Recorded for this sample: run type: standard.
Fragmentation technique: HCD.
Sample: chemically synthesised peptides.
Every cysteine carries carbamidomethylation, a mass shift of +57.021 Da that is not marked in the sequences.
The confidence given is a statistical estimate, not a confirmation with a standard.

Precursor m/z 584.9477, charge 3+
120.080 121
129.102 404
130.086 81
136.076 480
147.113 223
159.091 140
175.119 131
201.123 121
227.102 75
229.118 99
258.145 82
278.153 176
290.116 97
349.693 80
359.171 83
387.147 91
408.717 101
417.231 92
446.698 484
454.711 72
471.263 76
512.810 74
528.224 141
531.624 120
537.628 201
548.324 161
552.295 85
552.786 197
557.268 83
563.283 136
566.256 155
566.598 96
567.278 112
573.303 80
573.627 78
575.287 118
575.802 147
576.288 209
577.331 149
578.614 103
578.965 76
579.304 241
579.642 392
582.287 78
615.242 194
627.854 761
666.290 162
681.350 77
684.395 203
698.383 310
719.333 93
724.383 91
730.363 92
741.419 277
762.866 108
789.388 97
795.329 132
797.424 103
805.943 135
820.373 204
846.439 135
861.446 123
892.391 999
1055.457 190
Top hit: IDKNVQYPECLDMK
Estimated probability: 0.98
Molecular formula: C75H121N19O25S2
Share of listed intensity explained: 44%
Labelled peaks: 129.102 (y1-H2O); 130.086 (y1-NH3); 136.076 (Imm-Y); 147.113 (y1); 201.123 (a2); 229.118 (b2); 278.153 (y2); 349.693 (b6++); 446.698 (y7++); 471.263 (b4); 528.224 (y8++); 615.242 (internal-PECLD); 666.290 (y5); 681.350 (b6-NH3); 698.383 (b6); 762.866 (y12++); 795.329 (y6); 820.373 (y13++); 861.446 (b7); 892.391 (y7); 1055.457 (y8)